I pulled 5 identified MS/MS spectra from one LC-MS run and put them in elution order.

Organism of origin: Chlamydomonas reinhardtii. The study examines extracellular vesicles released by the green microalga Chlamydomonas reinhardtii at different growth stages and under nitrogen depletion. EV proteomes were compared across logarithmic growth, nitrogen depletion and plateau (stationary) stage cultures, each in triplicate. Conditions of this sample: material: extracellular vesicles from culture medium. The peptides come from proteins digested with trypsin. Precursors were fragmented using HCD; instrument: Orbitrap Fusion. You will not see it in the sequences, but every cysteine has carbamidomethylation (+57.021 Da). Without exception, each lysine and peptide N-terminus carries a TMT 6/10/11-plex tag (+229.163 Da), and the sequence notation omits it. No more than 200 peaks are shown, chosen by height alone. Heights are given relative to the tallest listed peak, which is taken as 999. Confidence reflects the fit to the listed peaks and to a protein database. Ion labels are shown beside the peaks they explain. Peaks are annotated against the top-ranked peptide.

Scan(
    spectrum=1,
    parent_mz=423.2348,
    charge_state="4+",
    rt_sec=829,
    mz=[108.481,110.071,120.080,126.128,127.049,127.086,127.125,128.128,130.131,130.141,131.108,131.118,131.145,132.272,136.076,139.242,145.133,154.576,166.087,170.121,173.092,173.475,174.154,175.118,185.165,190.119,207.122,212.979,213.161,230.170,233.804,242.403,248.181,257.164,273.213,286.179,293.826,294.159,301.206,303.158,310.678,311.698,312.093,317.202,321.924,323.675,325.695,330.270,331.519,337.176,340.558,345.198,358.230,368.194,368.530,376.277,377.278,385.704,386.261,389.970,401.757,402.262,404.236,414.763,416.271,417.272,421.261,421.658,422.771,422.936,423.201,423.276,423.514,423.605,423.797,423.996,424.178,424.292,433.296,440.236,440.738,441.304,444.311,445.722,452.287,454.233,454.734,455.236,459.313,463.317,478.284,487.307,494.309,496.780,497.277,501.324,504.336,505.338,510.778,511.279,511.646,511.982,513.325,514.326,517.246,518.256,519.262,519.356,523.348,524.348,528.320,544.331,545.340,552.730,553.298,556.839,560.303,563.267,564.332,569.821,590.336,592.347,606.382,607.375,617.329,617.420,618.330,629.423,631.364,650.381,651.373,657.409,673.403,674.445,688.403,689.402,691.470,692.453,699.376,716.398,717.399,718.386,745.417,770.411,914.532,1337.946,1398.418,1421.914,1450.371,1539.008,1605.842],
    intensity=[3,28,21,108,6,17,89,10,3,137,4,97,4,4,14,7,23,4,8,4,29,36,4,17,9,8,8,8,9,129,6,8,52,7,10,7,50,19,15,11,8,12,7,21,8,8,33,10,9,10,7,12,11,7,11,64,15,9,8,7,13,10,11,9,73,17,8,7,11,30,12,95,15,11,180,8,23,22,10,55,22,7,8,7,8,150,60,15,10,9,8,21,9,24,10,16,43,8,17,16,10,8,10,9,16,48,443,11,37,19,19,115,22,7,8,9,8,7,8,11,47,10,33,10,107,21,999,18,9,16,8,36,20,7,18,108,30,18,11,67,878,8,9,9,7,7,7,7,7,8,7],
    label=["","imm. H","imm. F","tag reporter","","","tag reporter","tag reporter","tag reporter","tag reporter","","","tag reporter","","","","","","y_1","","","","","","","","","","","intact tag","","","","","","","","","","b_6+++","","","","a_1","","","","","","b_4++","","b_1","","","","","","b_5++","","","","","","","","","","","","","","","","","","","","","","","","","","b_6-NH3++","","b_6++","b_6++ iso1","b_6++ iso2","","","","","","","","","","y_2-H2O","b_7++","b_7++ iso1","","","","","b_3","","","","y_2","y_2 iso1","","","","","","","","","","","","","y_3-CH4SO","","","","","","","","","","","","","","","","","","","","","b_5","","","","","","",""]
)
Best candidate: DGDRPHLM[+15.9949]KF - high, 90%
Mass error: +1.6 ppm
Cleavages seen: 8 of 9
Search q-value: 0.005
From protein: Uncharacterized protein (CHLRE_01g011000v5, A8HP90)
Position in protein: 214-223
Measured neutral mass: 1688.910 Da

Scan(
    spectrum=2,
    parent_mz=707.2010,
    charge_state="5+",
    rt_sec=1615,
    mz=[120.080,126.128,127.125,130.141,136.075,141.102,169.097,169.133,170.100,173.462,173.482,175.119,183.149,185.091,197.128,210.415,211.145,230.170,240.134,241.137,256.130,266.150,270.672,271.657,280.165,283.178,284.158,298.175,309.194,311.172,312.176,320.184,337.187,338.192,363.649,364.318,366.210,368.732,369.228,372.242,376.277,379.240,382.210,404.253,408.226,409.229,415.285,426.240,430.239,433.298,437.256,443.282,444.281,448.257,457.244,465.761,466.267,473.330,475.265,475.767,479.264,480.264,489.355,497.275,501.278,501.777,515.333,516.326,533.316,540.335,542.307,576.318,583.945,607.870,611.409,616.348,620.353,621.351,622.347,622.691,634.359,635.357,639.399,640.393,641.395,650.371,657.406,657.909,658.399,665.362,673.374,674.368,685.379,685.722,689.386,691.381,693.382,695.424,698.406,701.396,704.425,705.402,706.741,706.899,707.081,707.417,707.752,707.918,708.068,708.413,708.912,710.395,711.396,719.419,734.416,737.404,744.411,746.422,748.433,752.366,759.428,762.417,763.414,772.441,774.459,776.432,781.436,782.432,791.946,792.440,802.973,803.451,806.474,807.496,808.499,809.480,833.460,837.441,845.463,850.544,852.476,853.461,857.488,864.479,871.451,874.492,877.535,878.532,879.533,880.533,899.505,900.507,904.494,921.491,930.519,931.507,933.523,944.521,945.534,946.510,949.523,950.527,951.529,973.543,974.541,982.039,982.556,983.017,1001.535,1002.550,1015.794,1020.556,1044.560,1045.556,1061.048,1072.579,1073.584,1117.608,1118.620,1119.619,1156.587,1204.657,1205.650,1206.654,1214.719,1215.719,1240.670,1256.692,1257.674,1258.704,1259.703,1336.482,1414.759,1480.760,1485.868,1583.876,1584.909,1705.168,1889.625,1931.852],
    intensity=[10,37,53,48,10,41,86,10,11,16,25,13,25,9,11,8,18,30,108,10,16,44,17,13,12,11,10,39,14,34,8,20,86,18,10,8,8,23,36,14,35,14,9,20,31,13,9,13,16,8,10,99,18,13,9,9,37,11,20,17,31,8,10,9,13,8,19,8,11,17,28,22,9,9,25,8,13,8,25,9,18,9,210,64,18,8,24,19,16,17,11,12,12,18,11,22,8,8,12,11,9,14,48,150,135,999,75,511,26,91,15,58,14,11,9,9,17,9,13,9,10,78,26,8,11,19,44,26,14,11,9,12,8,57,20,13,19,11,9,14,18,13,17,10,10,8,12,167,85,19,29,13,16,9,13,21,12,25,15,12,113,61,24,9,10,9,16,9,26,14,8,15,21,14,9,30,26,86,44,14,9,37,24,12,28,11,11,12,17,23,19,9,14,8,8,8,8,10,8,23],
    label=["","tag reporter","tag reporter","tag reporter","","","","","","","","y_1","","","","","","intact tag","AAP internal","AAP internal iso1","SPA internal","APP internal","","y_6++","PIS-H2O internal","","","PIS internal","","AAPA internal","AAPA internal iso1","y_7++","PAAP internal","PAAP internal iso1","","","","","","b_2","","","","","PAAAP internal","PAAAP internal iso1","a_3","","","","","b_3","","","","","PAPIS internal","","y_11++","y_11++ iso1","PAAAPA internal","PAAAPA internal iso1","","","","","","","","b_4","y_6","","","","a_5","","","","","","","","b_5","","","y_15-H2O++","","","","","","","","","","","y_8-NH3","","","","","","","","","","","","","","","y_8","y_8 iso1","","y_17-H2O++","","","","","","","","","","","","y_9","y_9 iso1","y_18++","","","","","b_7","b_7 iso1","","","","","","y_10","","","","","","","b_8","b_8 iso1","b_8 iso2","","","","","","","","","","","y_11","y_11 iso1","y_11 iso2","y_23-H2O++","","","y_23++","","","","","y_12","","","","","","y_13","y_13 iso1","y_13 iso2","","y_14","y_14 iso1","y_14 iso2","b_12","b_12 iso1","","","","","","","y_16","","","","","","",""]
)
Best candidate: AAAPVPAAPPAAPVSAAPAAAPAPISPAPAAAPPAAGAR - very high, 99%
Mass error: +3.4 ppm
Cleavages seen: 20 of 38
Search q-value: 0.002
From protein: Uncharacterized protein (CHLRE_17g735350v5, A0A2K3CRC2)
Position in protein: 33-71
Measured neutral mass: 3530.969 Da

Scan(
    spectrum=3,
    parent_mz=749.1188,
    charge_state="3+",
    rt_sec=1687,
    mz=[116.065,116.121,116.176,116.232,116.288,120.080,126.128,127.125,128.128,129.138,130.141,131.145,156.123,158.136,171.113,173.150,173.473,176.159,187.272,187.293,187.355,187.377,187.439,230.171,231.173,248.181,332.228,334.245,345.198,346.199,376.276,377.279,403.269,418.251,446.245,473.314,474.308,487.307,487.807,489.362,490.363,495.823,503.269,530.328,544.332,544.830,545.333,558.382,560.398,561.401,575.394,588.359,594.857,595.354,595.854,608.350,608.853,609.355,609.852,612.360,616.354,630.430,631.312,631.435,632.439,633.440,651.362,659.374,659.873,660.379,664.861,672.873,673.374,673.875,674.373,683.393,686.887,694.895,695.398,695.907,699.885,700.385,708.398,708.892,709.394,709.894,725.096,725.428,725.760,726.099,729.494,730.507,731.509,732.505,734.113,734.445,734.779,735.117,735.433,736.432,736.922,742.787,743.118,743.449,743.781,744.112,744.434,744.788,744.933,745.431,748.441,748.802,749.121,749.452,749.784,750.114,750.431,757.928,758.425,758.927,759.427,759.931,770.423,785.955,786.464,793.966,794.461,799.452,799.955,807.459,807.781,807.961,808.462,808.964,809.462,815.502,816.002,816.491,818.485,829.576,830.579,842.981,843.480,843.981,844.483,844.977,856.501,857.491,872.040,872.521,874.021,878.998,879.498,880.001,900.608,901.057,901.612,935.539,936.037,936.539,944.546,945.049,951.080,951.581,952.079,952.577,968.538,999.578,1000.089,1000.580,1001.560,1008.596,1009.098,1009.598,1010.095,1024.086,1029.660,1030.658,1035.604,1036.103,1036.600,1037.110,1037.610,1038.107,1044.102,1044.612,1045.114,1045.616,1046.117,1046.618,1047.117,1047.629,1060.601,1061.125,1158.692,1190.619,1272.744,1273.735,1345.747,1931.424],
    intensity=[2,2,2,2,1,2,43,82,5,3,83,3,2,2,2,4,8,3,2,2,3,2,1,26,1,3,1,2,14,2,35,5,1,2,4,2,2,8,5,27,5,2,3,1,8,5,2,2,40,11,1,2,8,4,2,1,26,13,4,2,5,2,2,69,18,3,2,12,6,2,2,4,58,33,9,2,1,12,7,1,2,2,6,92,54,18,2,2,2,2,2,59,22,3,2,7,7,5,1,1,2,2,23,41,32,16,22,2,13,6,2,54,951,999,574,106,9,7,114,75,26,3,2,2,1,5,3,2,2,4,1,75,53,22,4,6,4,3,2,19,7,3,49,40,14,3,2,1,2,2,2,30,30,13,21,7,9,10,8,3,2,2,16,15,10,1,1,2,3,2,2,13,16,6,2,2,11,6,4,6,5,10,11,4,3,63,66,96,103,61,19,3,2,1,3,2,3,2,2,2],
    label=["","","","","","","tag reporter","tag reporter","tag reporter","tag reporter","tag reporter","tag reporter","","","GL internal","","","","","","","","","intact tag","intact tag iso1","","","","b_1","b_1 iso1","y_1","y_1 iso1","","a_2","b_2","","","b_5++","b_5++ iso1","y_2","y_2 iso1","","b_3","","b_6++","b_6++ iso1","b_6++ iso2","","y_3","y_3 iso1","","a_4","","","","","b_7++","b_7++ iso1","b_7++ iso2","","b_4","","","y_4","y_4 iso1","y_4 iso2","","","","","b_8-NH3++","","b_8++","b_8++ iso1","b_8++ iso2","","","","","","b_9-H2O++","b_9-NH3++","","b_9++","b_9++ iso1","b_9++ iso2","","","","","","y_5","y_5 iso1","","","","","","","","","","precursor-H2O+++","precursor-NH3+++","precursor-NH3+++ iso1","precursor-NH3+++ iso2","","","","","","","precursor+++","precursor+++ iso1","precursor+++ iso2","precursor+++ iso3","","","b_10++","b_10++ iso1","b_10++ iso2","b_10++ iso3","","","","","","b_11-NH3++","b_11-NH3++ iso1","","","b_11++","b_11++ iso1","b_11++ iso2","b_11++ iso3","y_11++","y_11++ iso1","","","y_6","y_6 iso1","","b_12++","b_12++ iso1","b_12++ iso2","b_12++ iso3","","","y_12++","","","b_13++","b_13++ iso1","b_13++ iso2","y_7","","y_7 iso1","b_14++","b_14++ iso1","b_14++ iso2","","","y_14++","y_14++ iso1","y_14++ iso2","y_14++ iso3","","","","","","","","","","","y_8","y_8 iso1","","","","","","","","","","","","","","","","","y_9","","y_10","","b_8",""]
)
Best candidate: DTGLKNEEAVVAALK - very high, 99%
Mass error: +2.1 ppm
Cleavages seen: 14 of 14
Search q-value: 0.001
From protein: cGMP-dependent protein kinase (CPKG1, Q695H0)
Position in protein: 536-550
Measured neutral mass: 2244.335 Da

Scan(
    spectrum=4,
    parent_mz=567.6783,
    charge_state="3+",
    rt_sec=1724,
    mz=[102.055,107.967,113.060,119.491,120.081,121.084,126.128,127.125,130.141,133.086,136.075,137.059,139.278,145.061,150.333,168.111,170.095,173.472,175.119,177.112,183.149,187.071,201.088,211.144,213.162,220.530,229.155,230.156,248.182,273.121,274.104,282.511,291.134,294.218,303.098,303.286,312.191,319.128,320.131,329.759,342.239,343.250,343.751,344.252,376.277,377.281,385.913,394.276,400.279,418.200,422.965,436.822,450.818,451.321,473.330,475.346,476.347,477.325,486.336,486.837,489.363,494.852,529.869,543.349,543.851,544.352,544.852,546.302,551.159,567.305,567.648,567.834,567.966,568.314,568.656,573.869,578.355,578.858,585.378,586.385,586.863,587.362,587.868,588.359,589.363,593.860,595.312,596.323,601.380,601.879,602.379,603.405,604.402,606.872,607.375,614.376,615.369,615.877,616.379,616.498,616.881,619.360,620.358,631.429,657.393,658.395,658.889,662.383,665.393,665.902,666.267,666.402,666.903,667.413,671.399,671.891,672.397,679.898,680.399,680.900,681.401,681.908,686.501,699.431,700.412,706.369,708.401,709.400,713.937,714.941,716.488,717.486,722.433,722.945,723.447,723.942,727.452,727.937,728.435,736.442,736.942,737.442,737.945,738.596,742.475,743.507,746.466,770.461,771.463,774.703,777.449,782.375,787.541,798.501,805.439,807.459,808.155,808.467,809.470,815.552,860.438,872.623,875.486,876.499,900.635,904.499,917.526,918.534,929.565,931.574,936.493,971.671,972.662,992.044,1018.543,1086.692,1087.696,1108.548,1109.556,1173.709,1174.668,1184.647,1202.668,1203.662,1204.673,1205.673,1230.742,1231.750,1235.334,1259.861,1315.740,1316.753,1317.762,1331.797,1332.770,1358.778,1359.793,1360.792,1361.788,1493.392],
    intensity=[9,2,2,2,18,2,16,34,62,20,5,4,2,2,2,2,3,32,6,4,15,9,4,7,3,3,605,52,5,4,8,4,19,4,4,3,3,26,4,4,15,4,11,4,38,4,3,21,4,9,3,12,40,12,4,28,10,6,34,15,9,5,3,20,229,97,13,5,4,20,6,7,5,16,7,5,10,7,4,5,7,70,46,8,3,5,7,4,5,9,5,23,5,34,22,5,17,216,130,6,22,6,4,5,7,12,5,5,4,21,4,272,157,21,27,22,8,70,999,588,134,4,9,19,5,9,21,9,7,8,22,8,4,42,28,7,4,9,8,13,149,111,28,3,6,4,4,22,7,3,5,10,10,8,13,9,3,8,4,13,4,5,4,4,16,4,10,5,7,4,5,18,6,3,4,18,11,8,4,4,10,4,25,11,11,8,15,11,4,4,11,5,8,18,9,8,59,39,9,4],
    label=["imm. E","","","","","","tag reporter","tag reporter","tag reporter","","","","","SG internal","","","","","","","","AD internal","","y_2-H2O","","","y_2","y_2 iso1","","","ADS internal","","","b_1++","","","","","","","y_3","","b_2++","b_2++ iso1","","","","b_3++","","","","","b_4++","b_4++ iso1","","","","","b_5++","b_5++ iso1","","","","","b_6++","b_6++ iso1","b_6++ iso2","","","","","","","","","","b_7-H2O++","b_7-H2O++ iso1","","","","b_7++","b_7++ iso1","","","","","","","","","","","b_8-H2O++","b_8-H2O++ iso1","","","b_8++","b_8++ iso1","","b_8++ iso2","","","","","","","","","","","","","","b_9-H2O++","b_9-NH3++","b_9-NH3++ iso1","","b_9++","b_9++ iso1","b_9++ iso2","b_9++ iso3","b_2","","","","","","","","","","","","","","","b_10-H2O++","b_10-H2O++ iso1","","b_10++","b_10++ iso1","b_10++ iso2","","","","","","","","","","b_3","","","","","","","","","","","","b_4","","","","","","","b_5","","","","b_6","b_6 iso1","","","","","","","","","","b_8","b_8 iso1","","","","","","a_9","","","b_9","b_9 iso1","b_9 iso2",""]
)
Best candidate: KVTIADSGELPL - very high, 99%
Mass error: +0.3 ppm
Cleavages seen: 10 of 11
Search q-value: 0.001
From protein: Peptidyl-prolyl cis-trans isomerase (CHLRE_06g284900v5, A8J282)
Position in protein: 211-222
Measured neutral mass: 1700.013 Da

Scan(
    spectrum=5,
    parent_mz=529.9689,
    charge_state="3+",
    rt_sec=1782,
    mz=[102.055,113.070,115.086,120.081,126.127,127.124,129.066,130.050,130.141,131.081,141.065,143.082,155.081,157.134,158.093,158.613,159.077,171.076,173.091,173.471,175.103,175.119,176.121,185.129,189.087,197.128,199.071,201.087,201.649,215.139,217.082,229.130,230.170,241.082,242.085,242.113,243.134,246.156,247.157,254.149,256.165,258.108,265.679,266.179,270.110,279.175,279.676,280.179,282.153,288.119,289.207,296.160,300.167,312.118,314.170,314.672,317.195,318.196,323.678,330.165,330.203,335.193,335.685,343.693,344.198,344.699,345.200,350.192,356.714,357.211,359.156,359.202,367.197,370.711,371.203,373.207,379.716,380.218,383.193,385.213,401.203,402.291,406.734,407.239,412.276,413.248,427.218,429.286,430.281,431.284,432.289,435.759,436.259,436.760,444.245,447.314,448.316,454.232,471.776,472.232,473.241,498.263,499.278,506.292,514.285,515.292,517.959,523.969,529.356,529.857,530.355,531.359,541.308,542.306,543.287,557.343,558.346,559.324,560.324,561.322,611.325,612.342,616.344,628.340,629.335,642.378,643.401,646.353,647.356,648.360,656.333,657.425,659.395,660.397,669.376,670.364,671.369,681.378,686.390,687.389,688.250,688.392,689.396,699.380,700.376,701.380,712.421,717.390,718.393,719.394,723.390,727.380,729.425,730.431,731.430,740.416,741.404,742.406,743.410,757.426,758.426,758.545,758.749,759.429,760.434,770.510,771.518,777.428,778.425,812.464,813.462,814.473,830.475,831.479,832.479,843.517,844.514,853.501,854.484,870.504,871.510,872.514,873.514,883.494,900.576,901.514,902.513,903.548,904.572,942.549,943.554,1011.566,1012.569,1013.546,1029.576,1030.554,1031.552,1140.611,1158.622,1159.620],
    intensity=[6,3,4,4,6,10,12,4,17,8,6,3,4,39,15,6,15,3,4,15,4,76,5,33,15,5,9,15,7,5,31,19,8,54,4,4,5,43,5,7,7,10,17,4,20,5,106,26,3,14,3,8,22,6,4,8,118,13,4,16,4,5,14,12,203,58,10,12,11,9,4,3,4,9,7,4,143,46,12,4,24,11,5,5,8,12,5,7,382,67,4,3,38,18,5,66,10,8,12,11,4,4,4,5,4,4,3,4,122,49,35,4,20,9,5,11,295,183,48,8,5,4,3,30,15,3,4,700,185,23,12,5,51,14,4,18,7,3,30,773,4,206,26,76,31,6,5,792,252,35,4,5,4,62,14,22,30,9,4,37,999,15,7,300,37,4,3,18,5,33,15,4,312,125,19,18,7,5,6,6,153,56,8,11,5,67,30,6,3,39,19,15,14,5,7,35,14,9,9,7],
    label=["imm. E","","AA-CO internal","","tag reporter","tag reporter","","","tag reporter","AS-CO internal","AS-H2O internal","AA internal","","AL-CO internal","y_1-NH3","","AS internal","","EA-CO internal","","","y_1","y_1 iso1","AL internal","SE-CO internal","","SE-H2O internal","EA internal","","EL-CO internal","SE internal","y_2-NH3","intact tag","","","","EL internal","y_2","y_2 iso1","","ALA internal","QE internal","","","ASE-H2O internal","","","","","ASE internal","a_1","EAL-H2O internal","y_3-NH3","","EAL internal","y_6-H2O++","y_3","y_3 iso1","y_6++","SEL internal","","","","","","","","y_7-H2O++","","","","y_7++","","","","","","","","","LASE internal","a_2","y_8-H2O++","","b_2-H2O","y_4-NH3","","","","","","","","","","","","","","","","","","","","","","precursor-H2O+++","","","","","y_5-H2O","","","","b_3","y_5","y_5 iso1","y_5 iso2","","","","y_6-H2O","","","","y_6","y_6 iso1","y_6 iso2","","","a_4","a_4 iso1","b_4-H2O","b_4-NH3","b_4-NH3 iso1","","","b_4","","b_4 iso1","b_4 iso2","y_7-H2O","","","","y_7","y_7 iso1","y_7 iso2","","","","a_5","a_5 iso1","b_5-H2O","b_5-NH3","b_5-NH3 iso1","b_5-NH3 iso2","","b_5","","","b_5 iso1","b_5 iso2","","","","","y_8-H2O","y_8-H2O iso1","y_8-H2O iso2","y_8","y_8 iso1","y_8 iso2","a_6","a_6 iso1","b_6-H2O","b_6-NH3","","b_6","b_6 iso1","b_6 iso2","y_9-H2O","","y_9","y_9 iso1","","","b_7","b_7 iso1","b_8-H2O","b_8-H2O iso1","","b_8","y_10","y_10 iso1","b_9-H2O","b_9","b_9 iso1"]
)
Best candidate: SLQEALASELAAR - very high, 99%
Mass error: +1.1 ppm
Cleavages seen: 10 of 12
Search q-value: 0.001
From protein: ATP synthase gamma chain, chloroplastic (ATPC, P12113)
Position in protein: 300-312
Measured neutral mass: 1586.885 Da